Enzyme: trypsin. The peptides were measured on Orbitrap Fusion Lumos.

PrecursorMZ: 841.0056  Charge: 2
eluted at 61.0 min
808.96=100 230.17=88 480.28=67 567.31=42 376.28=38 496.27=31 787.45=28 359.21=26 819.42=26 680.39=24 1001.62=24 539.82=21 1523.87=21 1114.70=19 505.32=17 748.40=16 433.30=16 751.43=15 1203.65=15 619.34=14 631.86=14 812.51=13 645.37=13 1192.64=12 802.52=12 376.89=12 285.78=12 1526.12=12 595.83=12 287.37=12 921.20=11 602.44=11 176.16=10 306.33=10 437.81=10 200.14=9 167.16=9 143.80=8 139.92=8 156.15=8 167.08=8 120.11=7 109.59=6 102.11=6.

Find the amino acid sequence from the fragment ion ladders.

Precursor record: m/z 841.0056 | charge 2+ | neutral mass 1679.997 Da.

Beginning at water plus a proton (19.018), read the y ions from the C-terminus:
y1 376.28: +357.26 = K(+229.16)
y3 602.44: +226.16 = a mass that would fit L/I + L/I
y5 802.52: +200.08 = a mass that would fit A + E
y7 1001.62: +199.10 = a mass that would fit A + Q
y8 1114.70: +113.08 = L/I
Spacing between the final y ion and MH+: 566.30 = a gap, not read here

b series (read from the N-terminus; start 1.007, a proton):
b1 359.21: +358.20 = E with the terminal +229.16
b2 496.27: +137.06 = H
b3 567.31: +71.04 = A
b4 680.39: +113.08 = L/I
b5 751.43: +71.04 = A
b? 1192.64: +441.21 = a gap, not read here
Subtract the last b ion from the whole peptide (MH+, less water): 470.35 = a mass that would fit K(+229.16) + L/I

Across the two ladders, b 751.43 to the complement of y 802.52: 128.06 = Q
Across the two ladders, b 1192.64 to the complement of y 602.44: 113.07 = L/I
Across the two ladders, b 1192.64 to the complement of y 376.28: 113.09 = L/I

Partial sequence: [TMT6plex]-EHALAQ[200.08]LLK[TMT6plex]. Read L as L or I.

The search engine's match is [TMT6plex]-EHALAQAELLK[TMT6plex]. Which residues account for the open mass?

Gap 200.08 -> AE (200.080)
Its calculated mass is 1679.998 Da, and the precursor gives 1679.997.

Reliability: almost certain, 99%
Labelled peaks:
- whole tag, 230.17
- b1, 359.21
- y1, 376.28
- b2, 496.27
- b3, 567.31
- y3, 602.44
- b4, 680.39
- b5, 751.43
- y5, 802.52
- y7, 1001.62
- y8, 1114.70
- b9, 1192.64